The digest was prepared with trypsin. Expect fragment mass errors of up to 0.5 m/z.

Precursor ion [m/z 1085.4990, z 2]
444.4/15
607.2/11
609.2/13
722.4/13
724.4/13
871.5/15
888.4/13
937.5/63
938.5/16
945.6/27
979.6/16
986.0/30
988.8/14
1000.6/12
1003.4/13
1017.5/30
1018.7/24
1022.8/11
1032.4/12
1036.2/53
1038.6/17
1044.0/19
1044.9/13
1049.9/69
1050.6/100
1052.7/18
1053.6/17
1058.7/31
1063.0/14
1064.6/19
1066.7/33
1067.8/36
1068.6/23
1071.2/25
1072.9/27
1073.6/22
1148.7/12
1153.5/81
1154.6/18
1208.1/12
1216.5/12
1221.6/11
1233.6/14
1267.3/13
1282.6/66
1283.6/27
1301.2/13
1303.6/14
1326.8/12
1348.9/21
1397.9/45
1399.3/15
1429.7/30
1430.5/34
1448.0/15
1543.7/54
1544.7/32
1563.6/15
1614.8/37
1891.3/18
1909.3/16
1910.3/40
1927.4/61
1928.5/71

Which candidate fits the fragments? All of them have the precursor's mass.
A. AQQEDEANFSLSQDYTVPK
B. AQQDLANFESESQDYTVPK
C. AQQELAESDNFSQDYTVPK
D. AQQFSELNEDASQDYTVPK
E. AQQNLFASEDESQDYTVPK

B, namely AQQDLANFESESQDYTVPK. How many b and y ions does each candidate match? 9 for A, 16 for B, 8 for C, 8 for D and 10 for E.

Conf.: 99%
Peak labels:
* 444.4 = y4
* 722.4 = y6
* 724.4 = b7-NH3
* 871.5 = b8-NH3
* 888.4 = b8
* 937.5 = y8
* 938.5 = y8 iso1
* 986.0 = y17^2
* 1000.6 = b9-NH3
* 1017.5 = b9
* 1049.9 = y18^2
* 1066.7 = y9
* 1153.5 = y10
* 1154.6 = y10 iso1
* 1216.5 = b11-NH3
* 1233.6 = b11
* 1282.6 = y11
* 1283.6 = y11 iso1
* 1303.6 = b12-NH3
* 1429.7 = y12
* 1543.7 = y13
* 1544.7 = y13 iso1
* 1563.6 = b14
* 1614.8 = y14